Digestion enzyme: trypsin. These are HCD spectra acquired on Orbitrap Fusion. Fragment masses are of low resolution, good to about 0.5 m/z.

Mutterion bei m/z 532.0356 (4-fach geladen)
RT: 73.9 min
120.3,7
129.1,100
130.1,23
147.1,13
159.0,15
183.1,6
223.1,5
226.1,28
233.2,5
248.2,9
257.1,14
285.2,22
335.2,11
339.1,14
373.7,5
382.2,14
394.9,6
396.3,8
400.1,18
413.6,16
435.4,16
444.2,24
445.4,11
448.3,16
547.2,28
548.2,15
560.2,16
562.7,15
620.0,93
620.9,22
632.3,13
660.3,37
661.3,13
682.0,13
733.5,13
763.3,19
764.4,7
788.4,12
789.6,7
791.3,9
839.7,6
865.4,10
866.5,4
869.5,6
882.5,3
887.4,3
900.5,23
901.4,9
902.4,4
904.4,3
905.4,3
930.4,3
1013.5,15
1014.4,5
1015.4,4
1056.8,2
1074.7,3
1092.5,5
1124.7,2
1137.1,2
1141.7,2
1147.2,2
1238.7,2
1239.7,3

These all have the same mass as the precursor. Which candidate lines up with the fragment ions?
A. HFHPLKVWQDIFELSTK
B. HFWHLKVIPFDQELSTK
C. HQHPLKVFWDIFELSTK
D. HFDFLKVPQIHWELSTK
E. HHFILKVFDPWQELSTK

Candidate D: HFDFLKVPQIHWELSTK.

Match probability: 99%
Identified fragments: 147.1: y1 | 248.2: y2 | 335.2: y3 | 448.3: y4 | 763.3: y6 | 900.5: y7 | 1013.5: y8 | 1141.7: y9 | 1238.7: y10 | 620.0: y10++ | 413.6: y10+++ | 733.5: y12++ | 285.2: b2 | 400.1: b3 | 547.2: b4 | 660.3: b5 | 788.4: b6 | 887.4: b7 | 444.2: b7++ | 682.0: b11++ | 839.7: b13++ | 129.1: y1-H2O | 882.5: y7-H2O | 869.5: b7-H2O | 930.4: b15-H2O++ | 257.1: a2 | 632.3: a5 | 382.2: y6++ or b3-H2O | 560.2: y5-NH3 or b13+++ | 159.0: W immonium | 661.3: b5 M+1 | 764.4: y6 M+1 | 789.6: b6 M+1 | 901.4: y7 M+1 | 1014.4: y8 M+1